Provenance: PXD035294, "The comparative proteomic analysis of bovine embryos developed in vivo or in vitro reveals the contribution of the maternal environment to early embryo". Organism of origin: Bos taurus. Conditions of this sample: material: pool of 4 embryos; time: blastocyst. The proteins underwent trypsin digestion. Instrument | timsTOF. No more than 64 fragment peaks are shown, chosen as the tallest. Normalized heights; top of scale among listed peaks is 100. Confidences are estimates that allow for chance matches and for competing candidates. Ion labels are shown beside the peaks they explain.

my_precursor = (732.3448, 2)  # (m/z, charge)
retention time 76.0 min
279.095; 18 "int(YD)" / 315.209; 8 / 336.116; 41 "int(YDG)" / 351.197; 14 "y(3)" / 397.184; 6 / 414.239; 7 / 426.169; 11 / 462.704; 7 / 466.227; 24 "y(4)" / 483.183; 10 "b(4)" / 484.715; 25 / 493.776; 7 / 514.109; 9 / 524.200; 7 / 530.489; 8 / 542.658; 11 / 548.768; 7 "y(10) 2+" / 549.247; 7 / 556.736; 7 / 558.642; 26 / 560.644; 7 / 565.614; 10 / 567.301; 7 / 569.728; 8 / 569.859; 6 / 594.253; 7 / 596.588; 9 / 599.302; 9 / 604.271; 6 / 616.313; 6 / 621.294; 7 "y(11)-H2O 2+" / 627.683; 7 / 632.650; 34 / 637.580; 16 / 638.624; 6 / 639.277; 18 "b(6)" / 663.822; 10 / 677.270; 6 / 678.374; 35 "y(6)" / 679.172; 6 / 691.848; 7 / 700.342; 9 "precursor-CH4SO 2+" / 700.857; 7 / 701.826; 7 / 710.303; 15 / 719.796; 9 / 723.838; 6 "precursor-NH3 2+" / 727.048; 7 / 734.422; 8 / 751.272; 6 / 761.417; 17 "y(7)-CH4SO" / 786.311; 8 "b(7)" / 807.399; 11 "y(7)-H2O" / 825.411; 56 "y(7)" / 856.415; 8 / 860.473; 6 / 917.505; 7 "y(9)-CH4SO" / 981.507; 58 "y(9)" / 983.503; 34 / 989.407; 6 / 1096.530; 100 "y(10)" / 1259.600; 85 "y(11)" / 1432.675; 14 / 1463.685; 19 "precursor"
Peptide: GFYDGVM(+15.99)LVDGFK
Confidence: 99%
Close rivals: -
Mods: oxidation on M7
Intensity explained: 56%
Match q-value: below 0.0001
Protein match: Leucine--tRNA ligase, cytoplasmic (LARS1, A0A3S5ZPT9)
Species: Bos taurus
Observed mass: 1462.675 Da
Stretches of unproven order: G1-F2, G5-V6, L8-V9, G11-K13